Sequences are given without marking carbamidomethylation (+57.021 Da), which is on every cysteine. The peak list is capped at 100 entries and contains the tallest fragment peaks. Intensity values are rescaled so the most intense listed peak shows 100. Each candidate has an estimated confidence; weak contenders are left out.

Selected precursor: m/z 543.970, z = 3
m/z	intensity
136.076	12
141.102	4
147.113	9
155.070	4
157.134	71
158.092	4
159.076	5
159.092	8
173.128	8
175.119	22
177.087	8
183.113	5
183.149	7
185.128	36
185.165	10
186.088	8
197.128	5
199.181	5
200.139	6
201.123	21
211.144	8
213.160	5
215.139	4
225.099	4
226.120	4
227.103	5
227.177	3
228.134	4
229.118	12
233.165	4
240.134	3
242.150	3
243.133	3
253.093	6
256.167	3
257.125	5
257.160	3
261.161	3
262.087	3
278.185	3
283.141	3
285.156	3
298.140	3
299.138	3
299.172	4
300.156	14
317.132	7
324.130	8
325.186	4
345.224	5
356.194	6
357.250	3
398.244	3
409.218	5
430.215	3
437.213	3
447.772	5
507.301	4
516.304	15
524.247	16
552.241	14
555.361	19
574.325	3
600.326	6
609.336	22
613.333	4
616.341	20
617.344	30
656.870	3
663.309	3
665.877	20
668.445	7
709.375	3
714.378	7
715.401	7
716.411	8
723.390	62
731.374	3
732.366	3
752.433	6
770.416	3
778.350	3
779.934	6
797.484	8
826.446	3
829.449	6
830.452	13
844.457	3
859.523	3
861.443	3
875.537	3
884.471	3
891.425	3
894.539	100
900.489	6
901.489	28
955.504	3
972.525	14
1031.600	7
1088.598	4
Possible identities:
- ALN(+0.98)IADHPELPAIVR [99%]
Modifications: deamidation on N3
Calculated monoisotopic mass: 1628.8886 Da
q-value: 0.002
Precursor neutral mass: 1628.888 Da
Fragment ions: a2 at 157.134; y1-17 at 158.092; y1 at 175.119; int. LP-28 at 183.149; b2 at 185.128; int. IV-28 at 185.165; int. LN(+0.98)-28 at 201.123; int. LP at 211.144; int. IV at 213.160; int. EL-28 at 215.139; int. DH-28 at 225.099; int. PE at 227.103; int. LN(+0.98) at 229.118; int. EL at 243.133; int. DH at 253.093; y2-17 at 257.160; y5^2+ at 278.185; b3 at 300.156; int. ADH at 324.130; int. IADH at 437.213; y8^2+ at 447.772; y9-18^2+ at 507.301; y9^2+ at 516.304; y5 at 555.361; y11-18^2+ at 600.326; y11^2+ at 609.336; y12-18^2+ at 656.870; y12^2+ at 665.877; y6 at 668.445; y13^2+ at 723.390; y14^2+ at 779.934; y7 at 797.484; y8 at 894.539; y9 at 1031.600

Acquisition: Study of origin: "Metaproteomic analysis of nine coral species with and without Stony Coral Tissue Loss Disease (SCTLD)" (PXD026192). Recorded for this sample: organism: Dichocoenia stokesii; material: coral nubbin (tissue with skeleton). Enzyme used for proteolysis: trypsin. Mass spectrometer: Orbitrap Fusion Lumos.